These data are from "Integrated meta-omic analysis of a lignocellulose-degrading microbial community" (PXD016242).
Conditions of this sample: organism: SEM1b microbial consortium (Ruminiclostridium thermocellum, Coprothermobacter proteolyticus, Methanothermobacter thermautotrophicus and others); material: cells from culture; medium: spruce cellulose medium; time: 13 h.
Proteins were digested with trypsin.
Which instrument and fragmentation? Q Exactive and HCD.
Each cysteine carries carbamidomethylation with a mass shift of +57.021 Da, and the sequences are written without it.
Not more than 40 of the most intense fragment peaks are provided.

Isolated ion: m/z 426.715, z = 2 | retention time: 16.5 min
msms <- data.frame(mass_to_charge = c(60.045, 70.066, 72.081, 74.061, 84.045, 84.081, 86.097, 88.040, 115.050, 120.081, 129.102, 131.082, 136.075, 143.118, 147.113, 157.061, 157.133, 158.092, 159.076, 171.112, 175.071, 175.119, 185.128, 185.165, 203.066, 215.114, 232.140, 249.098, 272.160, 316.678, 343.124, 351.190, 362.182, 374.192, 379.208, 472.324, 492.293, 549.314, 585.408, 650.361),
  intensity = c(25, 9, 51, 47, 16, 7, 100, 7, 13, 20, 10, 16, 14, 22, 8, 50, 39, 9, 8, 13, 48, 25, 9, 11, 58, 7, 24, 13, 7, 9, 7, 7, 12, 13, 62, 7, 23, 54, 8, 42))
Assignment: SDTGLFGR
Assignment confidence: 0.99
Close rivals: none found
Mods: none; Theoretical neutral mass: 851.4137 Da; Bond coverage: 6 of 7; Protein: Glutamate-1-semialdehyde 2,1-aminomutase (hemL, A3DIF3); Position in protein: 371-378; Precursor neutral mass: 851.415 Da; Residues the ladder does not order: S1-D2
Assignments:
mz,ion
175.119,y1
232.140,y2
379.208,y3
492.293,y4
549.314,y5
650.361,y6
203.066,b2
158.092,y1-NH3
215.114,y2-NH3
362.182,y3-NH3
316.678,y6-H2O²⁺
374.192,y7-H2O²⁺
343.124,b4-H2O
60.045,a1
175.071,a2
131.082,int. TG-CO
143.118,int. GL-CO
159.076,int. TG
171.112,int. GL
272.160,int. TGL
74.061,imm T
86.097,imm L/I
88.040,imm D
120.081,imm F